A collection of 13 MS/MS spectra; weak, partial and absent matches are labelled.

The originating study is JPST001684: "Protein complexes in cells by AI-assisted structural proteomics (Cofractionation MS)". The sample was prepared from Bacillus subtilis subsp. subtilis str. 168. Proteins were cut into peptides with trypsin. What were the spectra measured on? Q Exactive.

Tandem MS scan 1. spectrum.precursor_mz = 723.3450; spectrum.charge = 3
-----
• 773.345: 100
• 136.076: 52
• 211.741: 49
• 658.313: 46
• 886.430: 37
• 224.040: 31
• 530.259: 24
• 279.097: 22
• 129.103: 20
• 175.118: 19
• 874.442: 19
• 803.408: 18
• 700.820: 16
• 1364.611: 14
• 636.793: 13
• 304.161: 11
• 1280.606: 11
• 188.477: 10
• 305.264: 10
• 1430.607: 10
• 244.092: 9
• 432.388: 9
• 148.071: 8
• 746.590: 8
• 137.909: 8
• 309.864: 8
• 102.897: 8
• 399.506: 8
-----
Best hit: unassigned

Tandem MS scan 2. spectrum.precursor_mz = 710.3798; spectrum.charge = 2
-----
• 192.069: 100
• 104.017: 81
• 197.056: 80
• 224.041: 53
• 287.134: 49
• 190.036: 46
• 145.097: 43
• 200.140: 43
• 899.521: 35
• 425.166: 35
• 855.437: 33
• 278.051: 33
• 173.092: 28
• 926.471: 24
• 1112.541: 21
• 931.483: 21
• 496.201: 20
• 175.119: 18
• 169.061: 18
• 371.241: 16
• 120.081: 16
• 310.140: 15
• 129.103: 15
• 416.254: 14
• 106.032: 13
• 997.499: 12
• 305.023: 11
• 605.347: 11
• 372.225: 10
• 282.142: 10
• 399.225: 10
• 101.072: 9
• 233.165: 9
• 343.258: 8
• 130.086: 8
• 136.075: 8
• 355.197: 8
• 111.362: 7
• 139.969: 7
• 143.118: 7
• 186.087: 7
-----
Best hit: no peptide assigned

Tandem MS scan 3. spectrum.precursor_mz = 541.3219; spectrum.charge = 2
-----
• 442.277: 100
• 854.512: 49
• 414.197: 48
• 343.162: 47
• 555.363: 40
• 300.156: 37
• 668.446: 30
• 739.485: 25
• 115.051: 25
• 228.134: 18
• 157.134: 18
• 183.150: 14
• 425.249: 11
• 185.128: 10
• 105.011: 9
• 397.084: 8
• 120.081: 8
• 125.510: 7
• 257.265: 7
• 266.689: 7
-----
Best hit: NIGILISSHK
How sure: uncertain
Close rivals: n/a
Annotated peaks:
228.134,b2
854.512,y8

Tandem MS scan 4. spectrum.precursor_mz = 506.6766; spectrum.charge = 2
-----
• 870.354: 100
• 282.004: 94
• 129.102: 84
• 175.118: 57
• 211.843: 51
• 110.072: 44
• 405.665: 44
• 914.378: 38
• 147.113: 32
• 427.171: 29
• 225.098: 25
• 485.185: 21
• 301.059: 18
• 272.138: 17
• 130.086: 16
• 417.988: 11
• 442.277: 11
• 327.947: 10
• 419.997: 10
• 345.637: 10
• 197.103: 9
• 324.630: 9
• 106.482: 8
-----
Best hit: no peptide assigned

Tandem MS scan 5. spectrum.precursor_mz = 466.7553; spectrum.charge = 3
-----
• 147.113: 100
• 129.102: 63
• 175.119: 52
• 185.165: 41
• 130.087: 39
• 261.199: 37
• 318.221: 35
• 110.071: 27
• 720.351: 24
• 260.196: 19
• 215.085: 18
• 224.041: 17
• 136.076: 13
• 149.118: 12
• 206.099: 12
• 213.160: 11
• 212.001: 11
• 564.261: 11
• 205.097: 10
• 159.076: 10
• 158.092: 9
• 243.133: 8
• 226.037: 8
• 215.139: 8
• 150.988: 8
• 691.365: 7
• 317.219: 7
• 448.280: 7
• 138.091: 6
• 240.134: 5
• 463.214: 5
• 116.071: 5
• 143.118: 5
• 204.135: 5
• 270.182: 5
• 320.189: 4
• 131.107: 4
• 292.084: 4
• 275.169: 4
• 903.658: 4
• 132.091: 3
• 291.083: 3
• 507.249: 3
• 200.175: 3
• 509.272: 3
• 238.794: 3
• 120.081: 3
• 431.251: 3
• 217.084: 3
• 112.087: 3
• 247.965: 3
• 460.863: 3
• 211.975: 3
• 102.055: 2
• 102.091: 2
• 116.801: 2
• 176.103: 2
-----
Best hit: unknown

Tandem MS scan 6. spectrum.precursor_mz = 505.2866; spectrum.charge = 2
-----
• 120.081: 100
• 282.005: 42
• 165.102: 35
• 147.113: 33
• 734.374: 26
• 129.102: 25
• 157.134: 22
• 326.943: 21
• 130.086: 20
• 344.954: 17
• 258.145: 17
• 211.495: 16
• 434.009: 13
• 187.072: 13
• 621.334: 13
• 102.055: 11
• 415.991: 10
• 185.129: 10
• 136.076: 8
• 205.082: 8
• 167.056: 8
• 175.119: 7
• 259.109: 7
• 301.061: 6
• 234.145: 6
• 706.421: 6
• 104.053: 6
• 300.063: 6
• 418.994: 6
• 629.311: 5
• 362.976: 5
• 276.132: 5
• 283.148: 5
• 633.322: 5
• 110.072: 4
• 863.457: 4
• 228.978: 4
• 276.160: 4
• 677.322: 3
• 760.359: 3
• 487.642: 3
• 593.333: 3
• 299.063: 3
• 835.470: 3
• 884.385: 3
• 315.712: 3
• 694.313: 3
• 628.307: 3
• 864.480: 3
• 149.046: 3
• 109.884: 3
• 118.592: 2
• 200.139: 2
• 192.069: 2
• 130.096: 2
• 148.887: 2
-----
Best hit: unassigned

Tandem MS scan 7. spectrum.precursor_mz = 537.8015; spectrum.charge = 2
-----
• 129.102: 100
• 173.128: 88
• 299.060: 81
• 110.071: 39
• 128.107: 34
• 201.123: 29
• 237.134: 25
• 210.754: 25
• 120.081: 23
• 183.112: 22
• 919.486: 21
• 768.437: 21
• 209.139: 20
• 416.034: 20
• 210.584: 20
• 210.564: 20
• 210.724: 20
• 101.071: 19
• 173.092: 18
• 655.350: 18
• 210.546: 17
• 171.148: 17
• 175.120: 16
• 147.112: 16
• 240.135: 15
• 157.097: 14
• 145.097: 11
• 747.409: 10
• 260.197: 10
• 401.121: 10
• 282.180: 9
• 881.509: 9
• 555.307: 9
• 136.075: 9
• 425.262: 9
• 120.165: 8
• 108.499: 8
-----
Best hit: unknown

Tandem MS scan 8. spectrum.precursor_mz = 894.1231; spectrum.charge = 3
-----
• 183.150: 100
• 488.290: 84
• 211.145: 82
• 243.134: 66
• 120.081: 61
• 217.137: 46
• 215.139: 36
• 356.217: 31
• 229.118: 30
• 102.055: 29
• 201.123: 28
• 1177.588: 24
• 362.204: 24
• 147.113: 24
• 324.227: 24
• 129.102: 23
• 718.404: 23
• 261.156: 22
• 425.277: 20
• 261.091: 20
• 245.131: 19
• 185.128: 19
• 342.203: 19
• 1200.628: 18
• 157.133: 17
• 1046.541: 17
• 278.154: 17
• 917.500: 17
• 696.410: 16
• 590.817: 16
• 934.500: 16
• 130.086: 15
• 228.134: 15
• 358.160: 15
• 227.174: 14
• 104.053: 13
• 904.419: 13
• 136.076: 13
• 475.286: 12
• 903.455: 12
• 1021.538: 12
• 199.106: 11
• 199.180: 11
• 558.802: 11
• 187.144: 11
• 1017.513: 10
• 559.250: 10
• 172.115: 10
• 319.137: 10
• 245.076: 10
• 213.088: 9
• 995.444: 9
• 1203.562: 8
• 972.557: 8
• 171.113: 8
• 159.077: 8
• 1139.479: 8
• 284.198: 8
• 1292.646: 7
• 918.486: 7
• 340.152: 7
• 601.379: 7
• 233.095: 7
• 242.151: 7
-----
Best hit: ALVQGQVYIMEGELQSGFELPLMK
How sure: probable
Close rivals: n/a
Formula: C121H194N28O36S2
Monoisotopic mass: 2679.3652 Da
Taxon: Bacillus subtilis
Annotated peaks:
102.055,immonium E
104.053,immonium M
120.081,immonium F
129.102,y1-H2O
130.086,y1-NH3
136.076,immonium Y
147.113,y1
157.133,a2
185.128,b2
278.154,y2
284.198,b3
324.227,LPL internal
488.290,y4
601.379,y5
696.410,b7
934.500,y8
972.557,b9
1021.538,y9
Likely also present: IELIASENFVSEAVMEAQGSVLTNK/3 at m/z 893.79, with b2 243.134, y2 261.156, b3 356.217, y3 362.204, y4 475.286, y11 1177.588

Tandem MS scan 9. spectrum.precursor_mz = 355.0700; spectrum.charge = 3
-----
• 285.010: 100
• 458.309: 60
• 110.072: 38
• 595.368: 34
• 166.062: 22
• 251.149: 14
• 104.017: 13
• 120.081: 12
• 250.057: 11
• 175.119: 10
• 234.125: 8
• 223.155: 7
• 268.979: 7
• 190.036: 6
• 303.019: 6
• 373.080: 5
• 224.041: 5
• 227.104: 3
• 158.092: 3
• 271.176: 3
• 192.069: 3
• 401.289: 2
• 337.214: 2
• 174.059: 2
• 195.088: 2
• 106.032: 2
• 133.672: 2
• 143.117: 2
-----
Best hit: no peptide assigned

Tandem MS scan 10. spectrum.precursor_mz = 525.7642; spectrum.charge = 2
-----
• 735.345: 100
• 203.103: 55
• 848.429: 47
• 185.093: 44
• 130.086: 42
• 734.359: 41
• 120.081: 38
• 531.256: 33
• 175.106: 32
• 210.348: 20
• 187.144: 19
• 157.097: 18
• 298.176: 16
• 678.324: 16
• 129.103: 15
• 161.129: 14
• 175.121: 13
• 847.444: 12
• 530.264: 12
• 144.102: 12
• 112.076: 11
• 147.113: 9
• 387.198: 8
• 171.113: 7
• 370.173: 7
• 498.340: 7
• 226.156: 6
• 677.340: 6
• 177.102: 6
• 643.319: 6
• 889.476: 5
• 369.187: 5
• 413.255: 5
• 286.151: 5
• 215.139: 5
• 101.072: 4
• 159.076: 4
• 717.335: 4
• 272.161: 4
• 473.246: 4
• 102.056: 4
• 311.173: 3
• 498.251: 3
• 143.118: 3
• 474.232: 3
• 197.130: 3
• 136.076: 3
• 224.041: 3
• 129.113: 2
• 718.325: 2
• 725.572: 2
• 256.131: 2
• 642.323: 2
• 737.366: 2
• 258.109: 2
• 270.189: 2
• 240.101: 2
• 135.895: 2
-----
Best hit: unknown

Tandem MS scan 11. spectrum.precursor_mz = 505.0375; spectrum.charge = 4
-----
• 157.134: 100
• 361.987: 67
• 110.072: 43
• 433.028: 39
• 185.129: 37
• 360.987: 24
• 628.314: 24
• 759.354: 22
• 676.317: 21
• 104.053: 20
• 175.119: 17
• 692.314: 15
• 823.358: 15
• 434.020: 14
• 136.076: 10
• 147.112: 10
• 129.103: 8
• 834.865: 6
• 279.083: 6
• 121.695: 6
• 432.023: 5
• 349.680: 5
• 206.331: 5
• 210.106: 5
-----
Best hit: not identified

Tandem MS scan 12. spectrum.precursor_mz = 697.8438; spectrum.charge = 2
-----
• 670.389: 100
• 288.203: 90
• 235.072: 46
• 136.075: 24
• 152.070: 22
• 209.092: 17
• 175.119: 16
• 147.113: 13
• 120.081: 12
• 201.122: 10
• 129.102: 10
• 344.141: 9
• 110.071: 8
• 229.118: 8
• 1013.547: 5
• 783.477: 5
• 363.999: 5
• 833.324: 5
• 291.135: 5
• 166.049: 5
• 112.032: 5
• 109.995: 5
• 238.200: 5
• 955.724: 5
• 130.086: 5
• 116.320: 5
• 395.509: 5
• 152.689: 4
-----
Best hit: unidentified

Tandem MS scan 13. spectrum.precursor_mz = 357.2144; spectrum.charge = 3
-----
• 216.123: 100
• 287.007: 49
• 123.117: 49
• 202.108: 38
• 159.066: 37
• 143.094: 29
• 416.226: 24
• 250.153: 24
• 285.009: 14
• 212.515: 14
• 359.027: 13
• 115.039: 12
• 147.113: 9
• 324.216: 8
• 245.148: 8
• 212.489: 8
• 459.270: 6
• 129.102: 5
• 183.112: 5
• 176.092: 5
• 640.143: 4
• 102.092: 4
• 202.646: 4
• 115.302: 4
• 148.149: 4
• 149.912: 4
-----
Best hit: no reliable match